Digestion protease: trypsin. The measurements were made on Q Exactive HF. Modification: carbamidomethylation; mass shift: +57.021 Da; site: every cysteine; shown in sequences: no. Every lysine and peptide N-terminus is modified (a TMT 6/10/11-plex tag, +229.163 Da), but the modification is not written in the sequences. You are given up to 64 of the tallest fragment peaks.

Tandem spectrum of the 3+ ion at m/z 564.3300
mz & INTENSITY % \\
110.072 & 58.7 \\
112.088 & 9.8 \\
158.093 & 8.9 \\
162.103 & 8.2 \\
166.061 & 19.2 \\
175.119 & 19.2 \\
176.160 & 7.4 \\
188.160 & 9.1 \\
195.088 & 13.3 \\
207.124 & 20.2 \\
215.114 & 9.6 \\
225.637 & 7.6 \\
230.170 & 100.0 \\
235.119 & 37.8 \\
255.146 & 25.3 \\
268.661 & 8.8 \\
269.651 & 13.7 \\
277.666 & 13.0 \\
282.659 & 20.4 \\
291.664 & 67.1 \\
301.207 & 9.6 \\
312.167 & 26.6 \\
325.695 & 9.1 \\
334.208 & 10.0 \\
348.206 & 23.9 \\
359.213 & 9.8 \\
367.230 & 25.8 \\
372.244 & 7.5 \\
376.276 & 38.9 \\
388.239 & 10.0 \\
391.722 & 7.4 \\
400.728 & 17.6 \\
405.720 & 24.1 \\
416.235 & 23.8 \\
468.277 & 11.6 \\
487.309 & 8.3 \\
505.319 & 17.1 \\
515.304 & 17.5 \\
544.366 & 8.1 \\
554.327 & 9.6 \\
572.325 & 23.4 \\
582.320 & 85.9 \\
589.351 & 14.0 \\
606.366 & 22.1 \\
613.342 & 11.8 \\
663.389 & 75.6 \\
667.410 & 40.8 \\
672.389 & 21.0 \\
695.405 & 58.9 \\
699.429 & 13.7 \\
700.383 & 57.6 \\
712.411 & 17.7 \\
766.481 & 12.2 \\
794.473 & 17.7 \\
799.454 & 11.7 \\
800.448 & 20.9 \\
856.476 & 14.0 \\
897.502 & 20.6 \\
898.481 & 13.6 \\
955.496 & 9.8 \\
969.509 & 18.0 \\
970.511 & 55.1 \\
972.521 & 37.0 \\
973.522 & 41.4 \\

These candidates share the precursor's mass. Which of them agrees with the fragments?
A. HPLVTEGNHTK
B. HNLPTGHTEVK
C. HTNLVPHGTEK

C = HTNLVPHGTEK. Matched ions (b and y): 2 for A, 2 for B and 14 for C.

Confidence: almost certain
Ions assigned:
110.072 → imm(H)
195.088 → int. HG
207.124 → int. PH-28
225.637 → b2-18(2+)
230.170 → whole tag
235.119 → int. PH
282.659 → b3-18(2+)
291.664 → b3(2+)
348.206 → b4(2+)
367.230 → b1
376.276 → y1
391.722 → y5-18(2+)
400.728 → y5(2+)
468.277 → b2
487.309 → y2-18
505.319 → y2
554.327 → a3
582.320 → b3
606.366 → y3
663.389 → y4
667.410 → a4
695.405 → b4
766.481 → a5
794.473 → b5
800.448 → y5
897.502 → y6
Probably co-isolated: GEVGQVGPR, charge 2, m/z 564.32; its peaks: y1 175.119, b2 416.235, b3 515.304, b4 572.325, y6 613.342, b5 700.383, y7 712.411, b6 799.454, b7 856.476